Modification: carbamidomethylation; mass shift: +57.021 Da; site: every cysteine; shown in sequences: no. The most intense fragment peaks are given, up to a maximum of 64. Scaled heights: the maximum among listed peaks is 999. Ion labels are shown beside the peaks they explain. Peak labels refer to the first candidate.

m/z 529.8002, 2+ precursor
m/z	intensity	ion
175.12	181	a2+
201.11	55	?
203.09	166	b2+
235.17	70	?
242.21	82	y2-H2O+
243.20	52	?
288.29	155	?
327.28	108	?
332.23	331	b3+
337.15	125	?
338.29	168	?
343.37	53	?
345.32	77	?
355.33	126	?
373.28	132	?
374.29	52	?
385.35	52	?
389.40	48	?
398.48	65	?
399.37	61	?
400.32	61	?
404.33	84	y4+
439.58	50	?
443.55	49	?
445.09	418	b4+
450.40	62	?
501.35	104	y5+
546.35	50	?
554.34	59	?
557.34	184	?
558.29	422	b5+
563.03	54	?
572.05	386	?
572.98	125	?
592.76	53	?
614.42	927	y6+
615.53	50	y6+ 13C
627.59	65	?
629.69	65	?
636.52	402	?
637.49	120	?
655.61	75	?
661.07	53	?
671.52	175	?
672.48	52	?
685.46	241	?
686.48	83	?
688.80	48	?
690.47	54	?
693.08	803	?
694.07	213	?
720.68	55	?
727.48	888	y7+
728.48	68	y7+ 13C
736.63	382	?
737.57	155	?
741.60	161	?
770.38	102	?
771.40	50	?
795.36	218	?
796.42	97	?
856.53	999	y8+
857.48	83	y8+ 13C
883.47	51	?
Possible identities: {"AMEILPGSLK": "98%"}
Elemental formula: C47H83N11O14S
Theoretical neutral mass: 1057.5842 Da
Mass error: +1.6 ppm
Intensity explained: 43%
Backbone bonds with an ion: 5 of 9
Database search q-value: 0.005
Precursor neutral mass: 1057.586 Da

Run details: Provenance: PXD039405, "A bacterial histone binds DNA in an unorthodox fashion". Sample details: organism: Bdellovibrio bacteriovorus; material: cells; extract: sucrose gradient top fraction (soluble cytosolic proteins); method: LTQ Orbitrap Velos, CID, 120 min stepped gradient. Digestion protease: trypsin. MS/MS fragmentation: CID. Fragment masses are of low resolution, good to about 0.5 m/z.